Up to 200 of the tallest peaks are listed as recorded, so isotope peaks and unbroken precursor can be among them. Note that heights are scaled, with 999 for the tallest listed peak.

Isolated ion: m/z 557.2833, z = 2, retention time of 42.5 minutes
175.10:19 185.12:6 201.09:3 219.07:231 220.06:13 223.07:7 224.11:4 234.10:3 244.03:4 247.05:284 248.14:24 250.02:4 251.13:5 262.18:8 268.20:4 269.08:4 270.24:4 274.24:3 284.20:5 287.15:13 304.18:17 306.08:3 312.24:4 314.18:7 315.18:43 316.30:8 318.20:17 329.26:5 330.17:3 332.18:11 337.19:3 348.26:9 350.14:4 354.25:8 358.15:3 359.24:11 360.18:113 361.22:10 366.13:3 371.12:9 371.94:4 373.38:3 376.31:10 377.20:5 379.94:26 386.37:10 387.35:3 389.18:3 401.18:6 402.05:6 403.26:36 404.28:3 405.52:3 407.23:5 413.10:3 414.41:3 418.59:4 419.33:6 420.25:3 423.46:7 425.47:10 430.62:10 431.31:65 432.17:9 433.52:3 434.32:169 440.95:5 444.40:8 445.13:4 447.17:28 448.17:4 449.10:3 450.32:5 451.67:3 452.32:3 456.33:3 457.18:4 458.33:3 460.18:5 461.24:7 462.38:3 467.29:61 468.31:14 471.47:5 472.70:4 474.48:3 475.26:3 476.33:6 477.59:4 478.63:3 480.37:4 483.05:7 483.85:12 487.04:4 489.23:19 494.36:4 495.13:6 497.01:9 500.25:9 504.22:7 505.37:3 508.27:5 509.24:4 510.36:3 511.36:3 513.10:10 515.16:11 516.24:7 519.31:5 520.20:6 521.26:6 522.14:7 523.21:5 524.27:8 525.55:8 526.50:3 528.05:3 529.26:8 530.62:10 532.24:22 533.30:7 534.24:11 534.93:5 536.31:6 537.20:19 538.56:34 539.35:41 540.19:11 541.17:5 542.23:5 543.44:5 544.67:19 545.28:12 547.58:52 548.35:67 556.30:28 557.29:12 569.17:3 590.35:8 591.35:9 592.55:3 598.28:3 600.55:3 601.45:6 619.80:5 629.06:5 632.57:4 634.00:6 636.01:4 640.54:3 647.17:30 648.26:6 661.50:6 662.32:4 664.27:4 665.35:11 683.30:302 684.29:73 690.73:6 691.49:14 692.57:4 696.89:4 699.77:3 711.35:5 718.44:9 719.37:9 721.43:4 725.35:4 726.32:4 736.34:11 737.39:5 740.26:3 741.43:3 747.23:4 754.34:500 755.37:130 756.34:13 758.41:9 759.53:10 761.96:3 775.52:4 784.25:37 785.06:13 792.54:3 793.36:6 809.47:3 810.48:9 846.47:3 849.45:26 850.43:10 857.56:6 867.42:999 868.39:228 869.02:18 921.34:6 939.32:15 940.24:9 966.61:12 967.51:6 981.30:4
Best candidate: FVIAESYER [0.99]
Molecular formula: C51H76N12O16 | Monoisotopic mass: 1112.5502 Da | Precursor error: +1.6 ppm | Backbone bonds with an ion: 4 of 8 | Order not shown by the fragments: F1-V2, E5-S6, Y7-R9
Identified fragments:
* 219.07 = a2+
* 247.05 = b2+
* 360.18 = b3+
* 361.22 = b3+ isotope
* 403.26 = a4+
* 431.31 = b4+
* 432.17 = b4+ isotope
* 434.32 = y7++
* 467.29 = y3+
* 468.31 = y3+ isotope
* 532.24 = a5+
* 548.35 = precursor-H2O++
* 683.30 = y5+
* 684.29 = y5+ isotope
* 754.34 = y6+
* 755.37 = y6+ isotope
* 849.45 = y7-H2O+
* 850.43 = y7-H2O+ isotope
* 867.42 = y7+
* 868.39 = y7+ isotope

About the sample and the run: organism=Granulicella sp. Cells bead-beaten in TE buffer, cytosolic proteins separated by SDS-PAGE, lanes cut into 10 slices, in-gel trypsin digestion; EASY-nLC II 76 min gradient, LTQ Orbitrap Velos, data-dependent top-20 CID, positive mode. Sample conditions: strain: 5B5; genome: CP046444; material: cells (cytosolic protein extract); time: day 4 of growth; medium: PSYL5 medium. The peptides come from proteins digested with trypsin. The peptide ions were fragmented by CID; the mass spectrometer was LTQ Orbitrap Velos. Fragment tolerance: 0.5 m/z.